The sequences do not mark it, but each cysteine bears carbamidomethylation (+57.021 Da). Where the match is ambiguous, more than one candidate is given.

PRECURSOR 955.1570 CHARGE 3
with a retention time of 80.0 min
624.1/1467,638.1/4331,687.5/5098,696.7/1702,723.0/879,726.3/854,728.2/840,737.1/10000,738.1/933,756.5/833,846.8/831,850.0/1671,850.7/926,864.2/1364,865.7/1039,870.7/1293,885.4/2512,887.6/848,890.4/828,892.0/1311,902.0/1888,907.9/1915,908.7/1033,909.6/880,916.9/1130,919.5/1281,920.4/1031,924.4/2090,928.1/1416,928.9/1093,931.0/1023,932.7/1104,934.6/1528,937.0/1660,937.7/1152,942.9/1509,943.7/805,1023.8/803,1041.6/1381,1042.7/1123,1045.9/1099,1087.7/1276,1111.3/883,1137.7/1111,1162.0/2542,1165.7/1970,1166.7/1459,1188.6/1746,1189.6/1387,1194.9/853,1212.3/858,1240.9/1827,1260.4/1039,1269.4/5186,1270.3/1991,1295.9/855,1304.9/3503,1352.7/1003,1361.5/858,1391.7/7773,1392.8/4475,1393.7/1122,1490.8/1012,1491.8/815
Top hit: AALAGGTTMIIDHVVPEPGSSLLTSFEK + a sodium ion in place of a proton (+21.982 Da) (site open) [probable]
Protein: Dihydropyrimidinase-related protein 1 (Crmp1, P97427) | Residues: 95-122
Annotated peaks:
* 638.1 = b13²⁺
* 687.5 = b14²⁺
* 737.1 = b15²⁺
* 850.0 = b17²⁺
* 864.2 = y16²⁺
* 887.6 = b10
* 924.4 = y8
* 932.7 = y17²⁺
* 1045.9 = y19²⁺
* 1111.3 = y20²⁺
* 1137.7 = b12
* 1162.0 = y21²⁺
* 1165.7 = y11
* 1166.7 = y11 isotope
* 1212.3 = y22²⁺ or b25-H2O²⁺
* 1240.9 = y23²⁺
* 1269.4 = y24²⁺
* 1304.9 = y25²⁺
* 1361.5 = y26²⁺
* 1391.7 = y13
* 1392.8 = y13 isotope
* 1490.8 = y14
* 1491.8 = y14 isotope

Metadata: Sample species: Mus musculus. Part of a tissue atlas of mouse protein expression and phosphorylation across nine tissues. These runs hold brain protein expression profiled by GeLC-MS, with 12 gel slices, and testis phosphoproteome profiled by SCX fractionation and IMAC enrichment, with 12 fractions each injected twice. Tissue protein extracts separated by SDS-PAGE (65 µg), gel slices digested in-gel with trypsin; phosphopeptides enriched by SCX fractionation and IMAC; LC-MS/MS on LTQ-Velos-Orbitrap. Conditions of this sample: run type: fraction series; material: brain; extract: whole proteome, in-gel tryptic digest; fraction: 7. The protein sample was treated with trypsin for digestion. Note that fragmentation was by CID. Low-resolution MS/MS; allow 0.5 m/z on fragment masses.